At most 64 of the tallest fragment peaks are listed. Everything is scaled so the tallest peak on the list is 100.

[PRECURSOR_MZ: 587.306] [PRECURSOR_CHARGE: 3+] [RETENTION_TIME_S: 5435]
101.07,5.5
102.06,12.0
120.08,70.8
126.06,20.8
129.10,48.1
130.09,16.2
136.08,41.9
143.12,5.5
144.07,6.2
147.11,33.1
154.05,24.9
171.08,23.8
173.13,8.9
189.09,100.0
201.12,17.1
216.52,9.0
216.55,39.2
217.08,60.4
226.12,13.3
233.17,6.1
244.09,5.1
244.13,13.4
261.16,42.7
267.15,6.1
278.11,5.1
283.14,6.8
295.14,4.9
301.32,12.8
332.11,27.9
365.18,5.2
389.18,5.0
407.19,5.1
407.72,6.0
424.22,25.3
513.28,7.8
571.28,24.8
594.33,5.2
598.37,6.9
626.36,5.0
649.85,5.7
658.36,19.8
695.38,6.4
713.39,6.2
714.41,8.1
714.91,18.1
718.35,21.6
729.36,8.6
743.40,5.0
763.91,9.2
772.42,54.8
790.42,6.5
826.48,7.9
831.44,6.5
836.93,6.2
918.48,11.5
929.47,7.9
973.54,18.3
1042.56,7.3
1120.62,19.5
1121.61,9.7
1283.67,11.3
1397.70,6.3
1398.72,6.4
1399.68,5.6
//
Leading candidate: SEDIQRISLFFYNK, probability 99%
Calculated mass: 1758.8941 Da; Backbone bonds with an ion: 13 of 13; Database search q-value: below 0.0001; Protein match: Adenylate cyclase type 2 (Adcy2, Q80TL1)
Peaks accounted for: 189.09 a2; 120.08 immonium F; 217.08 b2; 772.42 y12^2; 129.10 y1-18; 261.16 y2; 136.08 immonium Y; 147.11 y1; 332.11 b3; 424.22 y3; 571.28 y4; 718.35 y5; 658.36 y10^2; 714.91 y11^2; 201.12 int(IS); 130.09 y1-17; 244.13 y2-17; 102.06 immonium E; 918.48 y7; 763.91 y12-17^2; 173.13 int(IS-28); 729.36 b6; 929.47 b8; 513.28 int(DIQR); 1042.56 b9; 831.44 y6; 836.93 y13^2; 267.15 int(FF-28); 649.85 y10-17^2; 101.07 immonium Q; 594.33 y9^2; 365.18 b6^2; 278.11 int(YN); 407.19 y3-17; 295.14 int(FF)

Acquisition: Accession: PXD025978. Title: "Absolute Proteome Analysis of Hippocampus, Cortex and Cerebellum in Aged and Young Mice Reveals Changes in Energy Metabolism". The sample was obtained from Mus musculus. Brain regions lysed in SDS; MED FASP digestion with LysC then trypsin without cysteine alkylation; LC-MS/MS on Q Exactive HF; MaxQuant analysis with total protein approach quantification. The sample: strain: C57BL/10J; extract: SDS lysate, MED FASP LysC and trypsin digest. Protein cleavage by trypsin. The mass spectrometer used was Q Exactive HF, with HCD as the fragmentation method.